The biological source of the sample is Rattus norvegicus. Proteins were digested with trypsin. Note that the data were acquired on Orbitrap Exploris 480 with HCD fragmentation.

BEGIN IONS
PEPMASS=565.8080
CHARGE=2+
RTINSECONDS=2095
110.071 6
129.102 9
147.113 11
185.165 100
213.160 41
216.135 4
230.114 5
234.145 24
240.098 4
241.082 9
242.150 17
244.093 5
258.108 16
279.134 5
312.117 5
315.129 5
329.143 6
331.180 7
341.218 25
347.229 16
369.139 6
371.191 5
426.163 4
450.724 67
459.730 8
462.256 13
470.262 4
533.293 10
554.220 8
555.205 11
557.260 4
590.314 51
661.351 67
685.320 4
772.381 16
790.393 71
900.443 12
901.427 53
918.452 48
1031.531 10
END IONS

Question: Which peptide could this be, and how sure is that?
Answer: VLQEAGADISK, probability 99%

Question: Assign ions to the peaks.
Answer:
- y1, 147.113
- y2, 234.145
- y3, 347.229
- y4, 462.256
- y5, 533.293
- y6, 590.314
- y7, 661.351
- y7 2+, 331.180
- y8, 790.393
- y9, 918.452
- y9 2+, 459.730
- y10, 1031.531
- b2, 213.160
- b3, 341.218
- b4, 470.262
- y1-H2O, 129.102
- y2-H2O, 216.135
- y8-H2O, 772.381
- y9-H2O, 900.443
- y9-NH3, 901.427
- y9-H2O 2+, 450.724
- a2, 185.165
- internal QE-CO, 230.114
- internal QE-H2O, 240.098
- internal LQ, 242.150
- internal GAD, 244.093
- internal QE, 258.108
- internal AGAD, 315.129
- internal QEA, 329.143
- internal LQE, 371.191

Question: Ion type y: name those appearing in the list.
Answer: y1, y2, y3, y4, y5, y6, y7, y8, y9 and y10.

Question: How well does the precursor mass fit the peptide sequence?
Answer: Taking 565.8062 as the calculated m/z, the error equals +3.1 ppm.

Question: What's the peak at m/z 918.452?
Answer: The signal at m/z 918.452 is annotated y9: the last 9 residues (QEAGADISK), charge 1+.